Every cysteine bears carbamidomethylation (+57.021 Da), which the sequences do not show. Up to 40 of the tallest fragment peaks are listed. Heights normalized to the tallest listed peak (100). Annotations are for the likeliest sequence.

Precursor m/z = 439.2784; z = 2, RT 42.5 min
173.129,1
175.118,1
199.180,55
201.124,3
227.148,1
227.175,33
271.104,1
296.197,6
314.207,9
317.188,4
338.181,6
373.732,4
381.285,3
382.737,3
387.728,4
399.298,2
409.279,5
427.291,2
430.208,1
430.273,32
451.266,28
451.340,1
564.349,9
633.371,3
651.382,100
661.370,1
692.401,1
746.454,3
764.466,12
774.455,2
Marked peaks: int. LS-CO (173.129), y1 (175.118), a2 (199.180), int. LS (201.124), b2 (227.175), b3-H2O (296.197), b3 (314.207), y5-H2O(2+) (317.188), y2 (338.181), y6-H2O(2+) (373.732), y6(2+) (382.737), a4 (399.298), b4-H2O (409.279), b4 (427.291), precursor-H2O(2+) (430.273), y3 (451.266), y4 (564.349), y5-H2O (633.371), y5 (651.382), y6-H2O (746.454), y6 (764.466)
Proposed peptides: {"LLSLLYR": "99%"}
Modifications: none
Calculated mass: 876.5433 Da
Bonds covered: 6 of 6
Measured neutral mass: 876.542 Da

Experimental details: Sample details: run type: standard. Tandem mass spectra were obtained by HCD. The sample consists of synthetic peptides.